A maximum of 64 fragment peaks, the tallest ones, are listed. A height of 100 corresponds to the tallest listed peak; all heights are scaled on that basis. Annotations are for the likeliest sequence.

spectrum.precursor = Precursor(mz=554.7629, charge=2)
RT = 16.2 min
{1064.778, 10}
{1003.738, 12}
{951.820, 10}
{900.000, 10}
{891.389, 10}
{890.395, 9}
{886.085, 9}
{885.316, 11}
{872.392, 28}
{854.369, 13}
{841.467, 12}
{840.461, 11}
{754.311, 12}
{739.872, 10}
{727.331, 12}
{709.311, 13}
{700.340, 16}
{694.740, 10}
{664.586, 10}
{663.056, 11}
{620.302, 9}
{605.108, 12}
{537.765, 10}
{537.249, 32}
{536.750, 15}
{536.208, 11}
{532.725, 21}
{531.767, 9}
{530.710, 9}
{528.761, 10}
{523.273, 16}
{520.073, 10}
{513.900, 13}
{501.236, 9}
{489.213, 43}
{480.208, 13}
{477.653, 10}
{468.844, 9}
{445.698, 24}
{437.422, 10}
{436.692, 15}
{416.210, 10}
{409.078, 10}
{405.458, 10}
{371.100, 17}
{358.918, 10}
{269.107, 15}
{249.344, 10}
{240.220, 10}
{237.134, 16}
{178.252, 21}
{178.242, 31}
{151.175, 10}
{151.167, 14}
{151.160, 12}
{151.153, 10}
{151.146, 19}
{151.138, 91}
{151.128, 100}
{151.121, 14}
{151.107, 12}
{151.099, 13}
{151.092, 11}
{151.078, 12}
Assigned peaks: 620.302 is y5; 872.392 is y7; 436.692 is y7^2; 237.134 is b2; 489.213 is b4; 727.331 is b6; 890.395 is b7; 445.698 is b7^2; 854.369 is y7-H2O; 709.311 is b6-H2O; 480.208 is b8-H2O^2
Ranked matches:
- VHHDHTYSL (confidence 98%)
Mods: none
Molecular formula: C49H69N15O15
Precursor mass error: +1.3 ppm
Explained intensity: 19%
Bonds covered: 4 of 8
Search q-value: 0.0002
Species: Homo sapiens
Observed mass: 1107.511 Da
Order not fixed by the main ion series: V1-H2, H3-D4, H5-T6, S8-L9

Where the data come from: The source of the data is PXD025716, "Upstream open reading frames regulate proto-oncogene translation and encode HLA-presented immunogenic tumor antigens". The analysed material came from Homo sapiens. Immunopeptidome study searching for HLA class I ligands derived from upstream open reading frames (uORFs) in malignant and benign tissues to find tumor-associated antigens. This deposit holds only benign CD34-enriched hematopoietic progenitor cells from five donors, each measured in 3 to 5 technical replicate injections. Experimental condition: material: CD34-enriched hematopoietic progenitor cells from mobilized blood; clinical group: benign (no hematological malignancy); extract: HLA class I peptides (W6/32 immunoaffinity); method: nano-LC-MS/MS, Orbitrap Fusion Lumos, CID, positive. No protease step here; the peptides were measured undigested. MS/MS fragmentation: CID.